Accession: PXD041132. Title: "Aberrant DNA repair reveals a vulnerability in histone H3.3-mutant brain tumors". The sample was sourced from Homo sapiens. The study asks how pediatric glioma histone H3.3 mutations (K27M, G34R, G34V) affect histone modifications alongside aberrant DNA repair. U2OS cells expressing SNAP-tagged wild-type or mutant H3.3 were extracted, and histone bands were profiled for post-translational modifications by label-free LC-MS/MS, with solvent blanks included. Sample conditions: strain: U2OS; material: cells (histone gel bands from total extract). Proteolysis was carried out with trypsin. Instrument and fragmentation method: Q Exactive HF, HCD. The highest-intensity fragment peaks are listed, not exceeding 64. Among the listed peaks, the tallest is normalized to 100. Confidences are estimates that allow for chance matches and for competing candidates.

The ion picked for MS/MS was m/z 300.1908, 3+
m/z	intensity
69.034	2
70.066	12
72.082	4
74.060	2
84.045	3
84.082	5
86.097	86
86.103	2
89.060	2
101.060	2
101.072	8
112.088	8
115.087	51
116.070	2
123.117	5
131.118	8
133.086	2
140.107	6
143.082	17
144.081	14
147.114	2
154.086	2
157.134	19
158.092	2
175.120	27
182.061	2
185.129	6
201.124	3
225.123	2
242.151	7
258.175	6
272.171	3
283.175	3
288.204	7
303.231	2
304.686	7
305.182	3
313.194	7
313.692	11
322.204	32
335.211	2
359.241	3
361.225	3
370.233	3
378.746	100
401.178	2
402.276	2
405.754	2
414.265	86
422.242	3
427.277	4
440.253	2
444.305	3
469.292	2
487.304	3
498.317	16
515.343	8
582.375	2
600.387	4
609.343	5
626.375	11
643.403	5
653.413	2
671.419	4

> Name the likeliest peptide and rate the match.
AALQALRR (prob. 99%)

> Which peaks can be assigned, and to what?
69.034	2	?
70.066	12	?
72.082	4	?
74.060	2	?
84.045	3	imm. Q-NH3
84.082	5	?
86.097	86	imm. L/I
86.103	2	?
89.060	2	?
101.060	2	?
101.072	8	imm. Q
112.088	8	imm. R-NH3
115.087	51	a2
116.070	2	?
123.117	5	?
131.118	8	?
133.086	2	?
140.107	6	?
143.082	17	b2
144.081	14	?
147.114	2	?
154.086	2	?
157.134	19	internal-AL-CO
158.092	2	y1-NH3
175.120	27	y1
182.061	2	?
185.129	6	internal-AL
201.124	3	?
225.123	2	?
242.151	7	internal-LQ
258.175	6	y4^2
272.171	3	?
283.175	3	?
288.204	7	?
303.231	2	?
304.686	7	?
305.182	3	?
313.194	7	?
313.692	11	y5-NH3^2
322.204	32	y5^2
335.211	2	?
359.241	3	?
361.225	3	?
370.233	3	y6-NH3^2
378.746	100	y6^2
401.178	2	?
402.276	2	?
405.754	2	y7-NH3^2
414.265	86	y7^2
422.242	3	?
427.277	4	y3-NH3
440.253	2	?
444.305	3	y3
469.292	2	internal-QALR
487.304	3	?
498.317	16	y4-NH3
515.343	8	y4
582.375	2	?
600.387	4	?
609.343	5	?
626.375	11	y5-NH3
643.403	5	y5
653.413	2	?
671.419	4	?

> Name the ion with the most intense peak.
m/z 378.746: y6^2, the last 6 residues (LQALRR), charge 2+.

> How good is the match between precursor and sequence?
The computed m/z is 300.1909; the error is therefore -0.3 ppm.

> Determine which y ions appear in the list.
y1, y3, y4, y5, y6 and y7.